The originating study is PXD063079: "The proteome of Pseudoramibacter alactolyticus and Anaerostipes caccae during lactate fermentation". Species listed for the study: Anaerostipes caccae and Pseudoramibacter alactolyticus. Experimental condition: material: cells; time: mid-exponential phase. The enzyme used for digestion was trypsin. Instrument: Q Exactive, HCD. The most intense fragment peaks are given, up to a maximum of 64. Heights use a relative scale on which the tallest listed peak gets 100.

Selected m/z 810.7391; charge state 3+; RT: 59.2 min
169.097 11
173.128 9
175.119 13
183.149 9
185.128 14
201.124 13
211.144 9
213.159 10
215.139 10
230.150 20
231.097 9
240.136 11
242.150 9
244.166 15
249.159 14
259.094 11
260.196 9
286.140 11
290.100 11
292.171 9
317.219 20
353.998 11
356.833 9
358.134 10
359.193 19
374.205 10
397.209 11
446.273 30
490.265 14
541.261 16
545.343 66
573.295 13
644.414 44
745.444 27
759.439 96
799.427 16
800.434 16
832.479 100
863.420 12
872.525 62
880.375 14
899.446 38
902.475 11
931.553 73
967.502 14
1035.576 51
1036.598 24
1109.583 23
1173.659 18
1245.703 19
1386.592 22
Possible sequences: {"AAATESFGYTEEELVSSDIIGIK": "90%"}
Precursor error: +4.3 ppm; Explained intensity: 26%; Backbone bonds with an ion: 7 of 22; Protein match: Glyceraldehyde-3-phosphate dehydrogenase (gap, B0MGD3); Residues: 283-305; Organism: Anaerostipes caccae; Stretches of unproven order: A1-E12, S17-I20, I22-K23
Annotated peaks:
| m/z | ion |
|---|---|
| 260.196 | y2 |
| 317.219 | y3 |
| 745.444 | y7 |
| 832.479 | y8 |
| 931.553 | y9 |
| 1173.659 | y11 |
| 1386.592 | b13 |
| 880.375 | b9-H2O |
| 290.100 | int SSD |